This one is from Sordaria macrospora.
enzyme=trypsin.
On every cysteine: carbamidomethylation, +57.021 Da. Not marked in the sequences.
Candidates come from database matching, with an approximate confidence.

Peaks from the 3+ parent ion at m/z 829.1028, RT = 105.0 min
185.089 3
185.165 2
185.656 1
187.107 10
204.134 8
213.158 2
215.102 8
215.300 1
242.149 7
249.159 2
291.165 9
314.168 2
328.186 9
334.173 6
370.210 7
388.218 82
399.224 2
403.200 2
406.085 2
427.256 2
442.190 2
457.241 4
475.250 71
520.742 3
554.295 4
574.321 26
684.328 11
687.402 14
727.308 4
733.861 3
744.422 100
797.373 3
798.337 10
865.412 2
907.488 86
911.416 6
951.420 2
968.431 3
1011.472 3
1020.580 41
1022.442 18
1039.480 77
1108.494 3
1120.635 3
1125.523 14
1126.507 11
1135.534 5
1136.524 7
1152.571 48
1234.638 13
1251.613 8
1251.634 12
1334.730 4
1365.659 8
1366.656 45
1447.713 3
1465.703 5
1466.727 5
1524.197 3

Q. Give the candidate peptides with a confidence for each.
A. AGLPSQENGNALVDVLYGLVSPSGK, 99%

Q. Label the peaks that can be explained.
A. 185.17 int(LV-28) | 187.11 y2-17 | 204.13 y2 | 213.16 int(LV) | 215.10 int(VD) | 242.15 b3 | 291.17 y3 | 314.17 int(VDV) | 328.19 int(LVD) | 334.17 int(LYG) | 370.21 y4-18 | 388.22 y4 | 399.22 int(ALVD) | 427.26 int(LVDV) | 442.19 int(PSQE) | 457.24 y5-18 | 475.25 y5 | 554.30 b6 | 574.32 y6 | 687.40 y7 | 744.42 y8 | 797.37 b8 | 907.49 y9 | 951.42 b10-17 | 968.43 b10 | 1020.58 y10 | 1022.44 b11-17 | 1039.48 b11 | 1135.53 b12-17 | 1152.57 b12 | 1251.63 b13 | 1366.66 b14 | 1447.71 b15-18 | 1465.70 b15

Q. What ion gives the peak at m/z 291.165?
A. Ion y3 is the peak at m/z 291.165: the last 3 residues (SGK), charge 1+.